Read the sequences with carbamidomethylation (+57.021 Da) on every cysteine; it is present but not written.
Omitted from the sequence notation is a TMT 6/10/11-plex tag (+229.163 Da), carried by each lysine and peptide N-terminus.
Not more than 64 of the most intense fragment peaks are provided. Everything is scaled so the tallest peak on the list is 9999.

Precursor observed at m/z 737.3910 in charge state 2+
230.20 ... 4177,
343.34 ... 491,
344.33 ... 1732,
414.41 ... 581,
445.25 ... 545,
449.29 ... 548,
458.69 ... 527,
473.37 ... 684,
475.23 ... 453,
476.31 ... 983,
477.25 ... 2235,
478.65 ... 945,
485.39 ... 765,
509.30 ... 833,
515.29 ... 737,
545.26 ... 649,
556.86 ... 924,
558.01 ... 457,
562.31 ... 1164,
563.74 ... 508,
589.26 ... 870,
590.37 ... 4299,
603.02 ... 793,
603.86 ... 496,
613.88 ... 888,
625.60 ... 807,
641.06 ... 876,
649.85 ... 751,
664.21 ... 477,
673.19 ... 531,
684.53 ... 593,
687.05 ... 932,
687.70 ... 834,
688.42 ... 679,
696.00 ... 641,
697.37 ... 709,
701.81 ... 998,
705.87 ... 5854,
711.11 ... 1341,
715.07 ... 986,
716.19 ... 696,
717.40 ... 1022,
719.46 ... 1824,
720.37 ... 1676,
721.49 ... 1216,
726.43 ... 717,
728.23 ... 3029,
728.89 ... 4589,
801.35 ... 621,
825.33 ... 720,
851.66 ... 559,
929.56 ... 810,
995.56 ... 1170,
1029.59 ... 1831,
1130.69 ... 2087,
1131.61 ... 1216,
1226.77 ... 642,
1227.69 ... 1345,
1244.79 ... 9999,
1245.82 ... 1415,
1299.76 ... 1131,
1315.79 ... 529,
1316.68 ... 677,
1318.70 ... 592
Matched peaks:
b11	1244.79
precursor-18^2	728.89
y2	230.20
b10	1130.69
b9	1029.59
y3	344.33
b11 13C	1245.82
b11-17	1227.69
y12	1131.61
b5-18	625.60
b3	485.39
y7-18	726.43
b11-18	1226.77
b2	414.41
y4	445.25
b1	343.34
Proposed peptides: {"LAATGSADLTNPN": "confident, 99%"}
Modifications: only the fixed ones; Calculated monoisotopic mass: 1472.7674 Da; Mass error: +0.0 ppm; Bond coverage: 6 of 12; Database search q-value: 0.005; From protein: Amphiphysin (PAPYR_6733, A0ABQ8UEJ8); Position in protein: 429-441; Order not shown by the fragments: T4-L9, P12-N13

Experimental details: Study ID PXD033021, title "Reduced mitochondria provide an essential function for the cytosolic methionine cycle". The sample under study is from Paratrimastix pyriformis. The digestion used trypsin. MS/MS on Orbitrap Fusion, fragmentation by CID. Low-resolution MS/MS; allow 0.5 m/z on fragment masses.